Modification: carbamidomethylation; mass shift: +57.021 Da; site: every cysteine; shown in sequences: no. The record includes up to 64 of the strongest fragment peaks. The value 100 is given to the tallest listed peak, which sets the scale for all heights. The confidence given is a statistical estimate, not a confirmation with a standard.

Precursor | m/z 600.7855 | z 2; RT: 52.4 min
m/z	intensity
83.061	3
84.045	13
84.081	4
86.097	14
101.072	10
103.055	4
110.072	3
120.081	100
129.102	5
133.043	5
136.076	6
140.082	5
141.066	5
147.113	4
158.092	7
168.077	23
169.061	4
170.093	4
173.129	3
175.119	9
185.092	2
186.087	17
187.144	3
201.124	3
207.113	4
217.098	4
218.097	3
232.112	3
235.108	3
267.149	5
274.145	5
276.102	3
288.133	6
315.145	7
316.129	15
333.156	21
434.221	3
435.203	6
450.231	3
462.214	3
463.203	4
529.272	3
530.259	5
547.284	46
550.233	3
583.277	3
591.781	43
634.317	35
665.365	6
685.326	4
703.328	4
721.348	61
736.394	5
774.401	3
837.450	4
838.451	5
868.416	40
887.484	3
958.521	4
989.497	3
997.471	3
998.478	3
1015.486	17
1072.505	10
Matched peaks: 84.05 is imm. Q-NH3 | 101.07 is a1+ | 120.08 is imm. F | 158.09 is a2+ | 168.08 is b2-H2O+ | 169.06 is b2-NH3+ | 175.12 is y1+ | 185.09 is SP internal | 186.09 is b2+ | 207.11 is FS-CO internal | 217.10 is FS-H2O internal | 235.11 is FS internal | 274.15 is y5++ | 315.15 is b3-H2O+ | 316.13 is b3-NH3+ | 333.16 is b3+ | 450.23 is y4+ | 462.21 is b4-H2O+ | 529.27 is y5-H2O+ | 530.26 is y5-NH3+ | 547.28 is y5+ | 550.23 is b5-NH3+ | 591.78 is precursor-H2O++ | 634.32 is y6+ | 721.35 is y7+ | 868.42 is y8+ | 997.47 is y9-H2O+ | 998.48 is y9-H2O+ isotope | 1015.49 is y9+ | 1072.51 is y10+
First choice: QGFFSSPSTSR (99%)
Calculated mass: 1199.5571 Da; Cleavages seen: 8 of 10; Protein: Epidermal growth factor receptor (EGFR, P00533); Measured neutral mass: 1199.556 Da

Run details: Species sampled: Homo sapiens. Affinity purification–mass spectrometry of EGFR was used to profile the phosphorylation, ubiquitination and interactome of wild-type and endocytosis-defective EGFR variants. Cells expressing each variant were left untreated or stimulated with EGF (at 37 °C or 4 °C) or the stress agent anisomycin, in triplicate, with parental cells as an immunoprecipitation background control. Sample conditions: material: cells; genotype: wild type EGFR; treatment: EGF; extract: EGFR immunoprecipitate; method: AP-MS, Q Exactive. Acquired with HCD fragmentation.